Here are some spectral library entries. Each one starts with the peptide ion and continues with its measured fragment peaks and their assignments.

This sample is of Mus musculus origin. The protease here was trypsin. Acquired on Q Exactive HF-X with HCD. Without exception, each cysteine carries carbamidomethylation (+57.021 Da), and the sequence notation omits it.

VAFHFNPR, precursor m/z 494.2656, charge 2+
102.055 77
104.053 77
110.072 279 "immonium H"
116.071 394
120.081 341 "immonium F"
129.103 187
130.087 56
136.076 106
143.118 200 "a2"
147.113 112
169.134 50
171.113 185 "b2"
175.119 178 "y1"
187.144 217
191.119 37
197.128 71
199.180 45
201.123 45
213.087 39
214.119 77
215.140 736
216.553 48
217.137 195
235.143 75
243.134 610
245.132 52
255.145 52 "y2-NH3"
257.140 70
268.108 38
272.172 98 "y2"
285.134 156
300.156 41
326.173 197
335.675 569 "y5^2"
343.173 42
344.182 207
356.172 42 "internal AFH"
360.199 309
363.222 71
363.719 74
386.215 116 "y3"
409.209 315 "y6^2"
411.263 49
427.252 45
444.728 227 "y7^2"
455.238 38 "b4"
473.284 121
500.285 91
513.280 43
530.305 946
533.284 563 "y4"
542.332 55
563.262 40
619.805 39
643.389 320
660.395 41
670.343 367 "y5"
725.439 82
741.327 54
744.437 999
817.411 199 "y6"
855.467 90
873.480 175
888.447 71 "y7"
Match confidence: 99%